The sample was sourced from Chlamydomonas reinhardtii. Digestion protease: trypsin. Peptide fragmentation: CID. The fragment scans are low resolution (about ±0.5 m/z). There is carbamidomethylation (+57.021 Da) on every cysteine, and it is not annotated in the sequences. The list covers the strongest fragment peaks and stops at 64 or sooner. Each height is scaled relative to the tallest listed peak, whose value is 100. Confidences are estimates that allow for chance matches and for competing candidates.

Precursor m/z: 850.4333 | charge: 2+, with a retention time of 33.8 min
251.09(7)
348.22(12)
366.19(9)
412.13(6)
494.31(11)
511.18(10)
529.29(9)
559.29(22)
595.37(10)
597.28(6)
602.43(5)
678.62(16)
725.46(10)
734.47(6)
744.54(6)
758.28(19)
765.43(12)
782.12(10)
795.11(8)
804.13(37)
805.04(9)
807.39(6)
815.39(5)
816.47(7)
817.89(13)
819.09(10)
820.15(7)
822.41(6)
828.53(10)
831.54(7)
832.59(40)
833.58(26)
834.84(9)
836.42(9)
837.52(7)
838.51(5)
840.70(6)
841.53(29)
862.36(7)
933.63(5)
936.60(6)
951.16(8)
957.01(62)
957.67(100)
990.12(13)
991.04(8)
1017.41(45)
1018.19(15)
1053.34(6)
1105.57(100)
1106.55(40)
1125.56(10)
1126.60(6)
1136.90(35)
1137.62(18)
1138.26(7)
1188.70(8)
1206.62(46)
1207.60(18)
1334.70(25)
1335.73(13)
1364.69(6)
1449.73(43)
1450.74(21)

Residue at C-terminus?
Arginine (R)

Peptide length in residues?
13 residues in total.

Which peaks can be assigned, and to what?
b2 = 251.09; b3-18 = 348.22; b3 = 366.19; b4 = 494.31; b5 = 595.37; y4 = 602.43; y11^2 = 725.46; y5 = 765.43; y12^2 = 782.12; precursor-18^2 = 841.53; y8 = 1105.57; y8 iso1 = 1106.55; y9-18 = 1188.70; y9 = 1206.62; y9 iso1 = 1207.60; y10 = 1334.70; y10 iso1 = 1335.73; y11 = 1449.73; y11 iso1 = 1450.74

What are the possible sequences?
HLDKTPNEYIQWR, probability 0.99